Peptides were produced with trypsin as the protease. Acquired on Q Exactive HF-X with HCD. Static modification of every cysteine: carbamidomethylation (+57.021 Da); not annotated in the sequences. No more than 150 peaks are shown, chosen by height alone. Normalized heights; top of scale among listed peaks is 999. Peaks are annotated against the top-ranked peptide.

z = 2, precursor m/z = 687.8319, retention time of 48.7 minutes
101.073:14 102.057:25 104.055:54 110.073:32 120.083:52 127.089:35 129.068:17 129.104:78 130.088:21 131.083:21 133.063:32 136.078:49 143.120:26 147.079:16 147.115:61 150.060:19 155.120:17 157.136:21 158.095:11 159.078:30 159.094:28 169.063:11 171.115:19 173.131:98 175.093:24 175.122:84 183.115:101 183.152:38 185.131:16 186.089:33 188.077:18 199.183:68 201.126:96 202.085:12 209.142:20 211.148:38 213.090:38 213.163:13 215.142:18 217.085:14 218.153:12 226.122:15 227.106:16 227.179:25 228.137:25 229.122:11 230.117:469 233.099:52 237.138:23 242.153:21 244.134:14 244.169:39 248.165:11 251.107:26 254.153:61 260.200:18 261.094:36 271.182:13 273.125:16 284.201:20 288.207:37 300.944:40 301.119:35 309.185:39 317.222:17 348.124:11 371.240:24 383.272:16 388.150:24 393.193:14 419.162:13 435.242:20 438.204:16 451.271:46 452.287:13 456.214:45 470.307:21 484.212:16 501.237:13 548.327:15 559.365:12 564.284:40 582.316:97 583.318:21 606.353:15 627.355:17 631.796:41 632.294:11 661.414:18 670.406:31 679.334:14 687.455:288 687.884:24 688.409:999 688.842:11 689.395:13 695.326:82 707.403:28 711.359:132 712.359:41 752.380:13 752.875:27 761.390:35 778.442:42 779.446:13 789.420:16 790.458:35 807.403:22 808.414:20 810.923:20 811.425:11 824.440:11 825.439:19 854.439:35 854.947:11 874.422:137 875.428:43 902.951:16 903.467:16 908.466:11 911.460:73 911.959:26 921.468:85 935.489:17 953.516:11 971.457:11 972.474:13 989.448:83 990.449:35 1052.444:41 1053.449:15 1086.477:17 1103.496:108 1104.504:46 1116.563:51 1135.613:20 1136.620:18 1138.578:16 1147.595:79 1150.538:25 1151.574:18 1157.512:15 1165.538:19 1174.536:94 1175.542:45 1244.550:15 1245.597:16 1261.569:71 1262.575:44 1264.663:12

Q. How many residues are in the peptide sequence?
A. The peptide has 11 residues.

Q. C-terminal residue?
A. R, arginine.

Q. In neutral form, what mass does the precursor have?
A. 1373.649 Da [(m/z − 1.00728) × 2].

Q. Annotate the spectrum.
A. 175.122 [y1 +R] | 288.207 [y2 +I] | 451.271 [y3 +Y] | 582.316 [y4 +M] | 711.359 [y5 +E] | 874.422 [y6 +Y] | 989.448 [y7 +D] | 1103.496 [y8 +N] | 1174.536 [y9 +A] | 1261.569 [y10 +S] | 201.126 [b2 +LS] | 501.237 [b5 +AND] | 158.095 [y1-NH3] | 271.182 [y2-NH3] | 1086.477 [y8-NH3] | 1157.512 [y9-NH3] | 1244.550 [y10-NH3] | 183.115 [b2-H2O] | 254.153 [b3-H2O] | 484.212 [b5-NH3] | 173.131 [a2] | 244.169 [a3] | 273.125 [internal SAN] | 301.119 [internal AND] | 388.150 [internal SAND] | 102.057 [immonium E] | 104.055 [immonium M] | 136.078 [immonium Y] | 583.318 [y4 isotope] | 712.359 [y5 isotope] | 875.428 [y6 isotope] | 990.449 [y7 isotope] | 1104.504 [y8 isotope] | 1175.542 [y9 isotope] | 1262.575 [y10 isotope]

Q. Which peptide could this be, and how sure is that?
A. LSANDYEMYIR
Certainty: 99%
Could also be: none close

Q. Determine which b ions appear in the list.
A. b2 and b5.

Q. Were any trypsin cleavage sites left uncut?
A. Zero missed sites.

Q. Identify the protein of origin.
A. Uncharacterized protein (RAK27_06285, A0AAW9JXA3, Carnobacterium maltaromaticum), residues 156 to 166.

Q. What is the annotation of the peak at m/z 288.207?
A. m/z 288.207 is assigned as y2, that is, the last 2 residues (IR), charge 1+.